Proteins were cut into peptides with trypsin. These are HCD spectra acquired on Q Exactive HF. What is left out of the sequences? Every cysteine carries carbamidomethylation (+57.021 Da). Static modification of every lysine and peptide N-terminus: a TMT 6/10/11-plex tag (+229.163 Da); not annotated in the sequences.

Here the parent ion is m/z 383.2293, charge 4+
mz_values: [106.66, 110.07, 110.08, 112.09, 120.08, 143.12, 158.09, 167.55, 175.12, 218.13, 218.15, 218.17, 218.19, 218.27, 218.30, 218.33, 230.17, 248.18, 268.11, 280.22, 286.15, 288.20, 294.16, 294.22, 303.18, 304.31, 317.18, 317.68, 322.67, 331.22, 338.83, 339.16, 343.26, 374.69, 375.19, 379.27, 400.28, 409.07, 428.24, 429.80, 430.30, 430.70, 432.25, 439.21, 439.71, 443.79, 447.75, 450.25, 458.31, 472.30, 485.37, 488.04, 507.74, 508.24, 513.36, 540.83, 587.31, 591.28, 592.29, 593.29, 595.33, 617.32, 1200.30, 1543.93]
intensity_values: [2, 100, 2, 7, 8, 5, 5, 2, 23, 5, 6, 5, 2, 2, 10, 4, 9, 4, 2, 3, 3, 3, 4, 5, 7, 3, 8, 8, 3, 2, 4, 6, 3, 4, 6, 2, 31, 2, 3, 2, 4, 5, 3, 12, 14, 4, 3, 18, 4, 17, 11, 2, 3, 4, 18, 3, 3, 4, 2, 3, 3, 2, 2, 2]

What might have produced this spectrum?
KPTTGHFQR
ID confidence: secure

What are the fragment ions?
175.12 is y1; 303.18 is y2; 450.25 is y3; 587.31 is y4; 294.16 is y4^2; 322.67 is y5^2; 294.22 is b1^2; 443.79 is b4^2; 472.30 is b5^2; 540.83 is b6^2; 158.09 is y1-NH3; 286.15 is y2-NH3; 110.07 is imm. H; 112.09 is imm. R-NH3; 120.08 is imm. F; 230.17 is whole tag

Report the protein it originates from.
DNA-dependent protein kinase catalytic subunit (Prkdc, D3ZTN0), residues 2055 to 2063; it is shared, with other genes numbering 1.

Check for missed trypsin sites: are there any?
Missed sites: 0.